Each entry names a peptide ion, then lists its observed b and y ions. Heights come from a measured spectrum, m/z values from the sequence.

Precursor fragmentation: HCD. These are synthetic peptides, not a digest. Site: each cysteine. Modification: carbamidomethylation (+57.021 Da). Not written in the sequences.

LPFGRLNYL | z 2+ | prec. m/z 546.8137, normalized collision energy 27
132.102 2 y1
211.144 7 b2
295.165 3 y2
358.213 1 b3
399.735 1 b7++
441.745 2 y7++
481.266 7 b8++
490.272 100 y8++
571.335 1 b5
735.415 9 y6
798.462 4 b7
882.483 27 y7
961.525 3 b8
979.536 14 y8

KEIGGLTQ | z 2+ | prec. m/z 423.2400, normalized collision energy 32
147.076 100 y1
248.124 43 y2
258.145 12 b2
371.229 22 b3
428.250 5 b4
485.272 26 b5
598.356 32 b6
699.404 13 b7

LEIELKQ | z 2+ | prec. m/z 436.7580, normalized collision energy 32
147.076 20 y1
243.134 100 b2
275.171 48 y2
315.695 1 y5++
356.218 16 b3
388.255 32 y3
485.261 4 b4
517.298 17 y4
630.382 33 y5
759.425 15 y6

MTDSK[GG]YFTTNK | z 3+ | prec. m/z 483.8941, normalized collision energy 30
147.113 16 y1
233.095 32 b2
261.156 38 y2
305.663 7 y5++
348.122 7 b3
362.203 41 y3
435.154 6 b4
463.251 100 y4
508.264 9 y7++
551.780 15 y8++
609.293 8 y9++
610.320 95 y5
659.817 20 y10++
677.292 5 b5
773.383 73 y6
840.356 7 b6
1015.521 6 y7
1102.553 7 y8

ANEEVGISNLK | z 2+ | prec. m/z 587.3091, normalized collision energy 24
147.113 4 y1
186.087 32 b2
260.197 3 y2
315.130 18 b3
365.727 2 y7++
374.240 5 y3
444.173 22 b4
461.272 36 y4
494.769 5 y9++
543.241 14 b5
551.791 6 y10++
574.356 9 y5
600.262 4 b6
631.377 100 y6
713.346 4 b7
730.446 54 y7
859.488 32 y8
988.531 34 y9
1027.505 1 b10

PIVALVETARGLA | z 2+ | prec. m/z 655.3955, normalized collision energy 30
211.144 100 b2
310.213 48 b3
381.250 61 b4
416.262 5 y4
487.299 8 y5
494.334 33 b5
525.819 6 b10++
554.330 13 b11++
588.346 23 y6
593.402 9 b6
717.389 62 y7
816.457 97 y8
929.541 66 y9
1000.579 86 y10
1099.647 90 y11
1212.731 9 y12

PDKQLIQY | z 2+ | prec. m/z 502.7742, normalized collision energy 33
182.081 69 y1
213.087 18 b2
291.666 14 b5++
310.140 33 y2
341.182 37 b3
348.208 13 b6++
412.237 11 b7++
423.224 4 y3
469.241 58 b4
536.308 2 y4
582.325 100 b5
664.366 2 y5
695.409 59 b6
792.461 9 y6
823.467 9 b7
907.488 11 y7

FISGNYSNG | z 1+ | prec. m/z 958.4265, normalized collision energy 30
190.082 39 y2
261.160 100 b2
277.114 45 y3
348.192 58 b3
440.178 37 y4
519.256 92 b5
682.320 84 b6
698.274 37 y7

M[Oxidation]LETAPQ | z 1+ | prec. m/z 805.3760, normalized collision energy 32
147.076 8 y1
244.129 100 y2
261.127 27 b2
315.166 12 y3
390.169 37 b3
491.217 15 b4
562.254 10 b5

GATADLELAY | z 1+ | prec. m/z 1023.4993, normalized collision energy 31
129.066 12 b2
182.081 32 y1
230.114 52 b3
253.118 28 y2
301.151 26 b4
416.178 83 b5
529.262 98 b6
658.304 100 b7
771.388 35 b8
842.425 34 b9

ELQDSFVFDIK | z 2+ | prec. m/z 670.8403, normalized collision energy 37
147.113 54 y1
243.134 10 b2
260.197 100 y2
371.193 3 b3
375.224 43 y3
522.292 75 y4
621.361 38 y5
768.429 16 y6
855.461 23 y7
970.488 29 y8
1098.547 6 y9

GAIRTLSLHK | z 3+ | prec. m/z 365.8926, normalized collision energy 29
129.066 27 b2
147.113 27 y1
199.629 3 b4++
242.648 6 y4++
250.153 2 b5++
284.172 41 y2
397.256 18 y3
398.251 16 b4
427.764 22 y7++
484.306 100 y8++
499.299 18 b5
519.825 8 y9++
597.372 4 y5
612.383 4 b6
698.420 3 y6
699.415 6 b7
812.499 3 b8

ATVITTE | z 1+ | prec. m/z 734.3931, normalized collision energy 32
148.060 21 y1
173.092 26 b2
249.108 89 y2
272.160 100 b3
350.156 42 y3
385.245 53 b4
463.240 21 y4
486.292 32 b5

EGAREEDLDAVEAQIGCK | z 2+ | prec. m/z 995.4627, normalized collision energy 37
147.113 22 y1
307.143 68 y2
364.165 100 y3
477.249 65 y4
508.220 41 b9++
543.739 21 b10++
593.273 12 b11++
657.794 13 b12++
676.345 20 y6
787.322 59 b7
975.493 15 y9
1015.433 99 b9
1086.470 79 b10
1185.538 19 b11
1314.581 39 b12
1318.631 39 y12
1385.618 40 b13
1513.677 34 b14